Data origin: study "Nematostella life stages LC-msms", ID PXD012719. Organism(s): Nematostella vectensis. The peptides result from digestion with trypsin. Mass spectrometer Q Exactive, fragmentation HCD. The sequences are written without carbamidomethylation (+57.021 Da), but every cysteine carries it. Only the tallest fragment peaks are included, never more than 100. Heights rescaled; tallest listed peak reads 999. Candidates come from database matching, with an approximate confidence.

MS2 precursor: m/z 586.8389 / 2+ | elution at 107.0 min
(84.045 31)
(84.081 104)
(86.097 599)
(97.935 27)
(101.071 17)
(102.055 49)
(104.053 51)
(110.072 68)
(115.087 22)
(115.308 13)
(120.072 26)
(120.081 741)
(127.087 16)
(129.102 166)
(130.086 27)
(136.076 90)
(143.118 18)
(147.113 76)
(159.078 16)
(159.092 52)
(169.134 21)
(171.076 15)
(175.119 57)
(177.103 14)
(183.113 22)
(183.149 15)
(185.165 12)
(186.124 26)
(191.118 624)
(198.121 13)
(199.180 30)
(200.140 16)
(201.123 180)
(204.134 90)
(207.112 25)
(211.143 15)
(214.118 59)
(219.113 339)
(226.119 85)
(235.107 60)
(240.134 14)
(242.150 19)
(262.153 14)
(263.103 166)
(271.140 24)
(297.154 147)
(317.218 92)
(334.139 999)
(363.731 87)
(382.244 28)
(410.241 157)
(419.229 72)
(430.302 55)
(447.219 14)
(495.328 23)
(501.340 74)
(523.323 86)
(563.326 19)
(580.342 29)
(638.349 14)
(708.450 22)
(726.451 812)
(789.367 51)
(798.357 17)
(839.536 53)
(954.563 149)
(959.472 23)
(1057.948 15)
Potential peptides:
- AFDIPQALLGK (99%)
Formula: C55H89N13O15; Matched intensity: 83%; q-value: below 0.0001; Protein: ATP-dependent RNA helicase (NEMVEDRAFT_v1g199320, A7RMK9); Residues: 228-238; Organism: Nematostella vectensis
Annotation: 334.139 (b3) | 726.451 (y7) | 120.081 (immonium F) | 191.118 (a2) | 86.097 (immonium L/I) | 219.113 (b2) | 263.103 (internal FD) | 129.102 (y1-H2O) | 410.241 (internal IPQA) | 954.563 (y9) | 297.154 (internal PQA) | 84.081 (immonium K-NH3) | 317.218 (y3) | 204.134 (y2) | 363.731 (y7²⁺) | 523.323 (internal PQALL) | 226.119 (internal PQ) | 147.113 (y1) | 501.340 (y5) | 419.229 (a4) | 235.107 (internal FD-CO) | 430.302 (y4) | 839.536 (y8) | 84.045 (immonium Q-NH3) | 580.342 (internal PQALLG) | 130.086 (y1-NH3) | 186.124 (y2-H2O) | 101.071 (immonium Q) | 211.143 (internal IP) | 183.149 (internal IP-CO) | 447.219 (b4)